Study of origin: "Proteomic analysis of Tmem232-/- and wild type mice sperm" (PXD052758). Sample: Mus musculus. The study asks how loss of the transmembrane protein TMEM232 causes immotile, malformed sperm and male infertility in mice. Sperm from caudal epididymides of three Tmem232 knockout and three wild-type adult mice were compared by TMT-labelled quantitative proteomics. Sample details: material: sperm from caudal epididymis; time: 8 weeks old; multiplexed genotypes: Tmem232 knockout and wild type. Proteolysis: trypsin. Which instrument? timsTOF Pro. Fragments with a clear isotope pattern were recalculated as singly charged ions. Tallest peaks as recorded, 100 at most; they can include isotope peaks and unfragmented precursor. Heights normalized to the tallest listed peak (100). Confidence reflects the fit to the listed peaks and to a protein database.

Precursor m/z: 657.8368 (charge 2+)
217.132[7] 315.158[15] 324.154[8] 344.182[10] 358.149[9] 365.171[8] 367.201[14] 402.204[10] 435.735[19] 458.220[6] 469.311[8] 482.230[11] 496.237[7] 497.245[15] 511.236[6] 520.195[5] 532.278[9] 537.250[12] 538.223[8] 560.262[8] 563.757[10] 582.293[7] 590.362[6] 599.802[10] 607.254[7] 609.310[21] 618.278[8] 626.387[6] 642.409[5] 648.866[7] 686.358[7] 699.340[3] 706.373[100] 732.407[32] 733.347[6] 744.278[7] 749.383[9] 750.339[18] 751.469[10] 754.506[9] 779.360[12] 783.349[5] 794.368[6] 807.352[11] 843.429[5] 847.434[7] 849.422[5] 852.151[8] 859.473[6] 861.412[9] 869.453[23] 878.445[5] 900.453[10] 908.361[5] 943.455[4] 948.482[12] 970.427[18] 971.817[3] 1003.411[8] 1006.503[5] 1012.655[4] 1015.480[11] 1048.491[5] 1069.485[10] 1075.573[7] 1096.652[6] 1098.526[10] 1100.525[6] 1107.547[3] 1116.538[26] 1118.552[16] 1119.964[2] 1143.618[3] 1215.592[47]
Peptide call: VVTDGHPLEGYK
Est. probability: 99%
Mods: none
Cleavages seen: 9 of 11
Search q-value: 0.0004
Measured neutral mass: 1313.659 Da
Order not shown by the fragments: G10-K12
Peak annotations: 367.201 = y_3, 496.237 = y_4, 609.310 = y_5, 706.373 = y_6, 843.429 = y_7, 900.453 = y_8, 1015.480 = y_9, 1116.538 = y_10, 1215.592 = y_11, 948.482 = b_9, 1098.526 = y_10-H2O